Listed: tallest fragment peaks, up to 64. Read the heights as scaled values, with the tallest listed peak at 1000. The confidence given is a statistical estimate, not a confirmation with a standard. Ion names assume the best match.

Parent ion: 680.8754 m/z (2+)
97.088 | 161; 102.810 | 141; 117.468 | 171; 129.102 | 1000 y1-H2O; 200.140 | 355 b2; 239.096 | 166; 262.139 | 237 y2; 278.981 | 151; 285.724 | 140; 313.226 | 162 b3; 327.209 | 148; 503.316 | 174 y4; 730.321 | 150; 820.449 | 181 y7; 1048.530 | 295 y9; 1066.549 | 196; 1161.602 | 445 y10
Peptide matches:
- AKLNNSTELKDK [90%]
Molecular formula: C57H101N17O21
Theoretical neutral mass: 1359.7358 Da
Bond coverage: 5 of 11
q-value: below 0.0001
From protein: General stress protein (BATR1942_20825, A0ABM5M4J8)
Residues: 86-97
Organism: Bacillus atrophaeus
Stretches of unproven order: A1-K2, S6-E8, L9-K10, D11-K12

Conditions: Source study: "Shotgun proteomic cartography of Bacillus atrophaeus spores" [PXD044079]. The origin of the sample is Bacillus atrophaeus ATCC 9372. The digestion used trypsin. Instrument for these spectra: Q Exactive HF.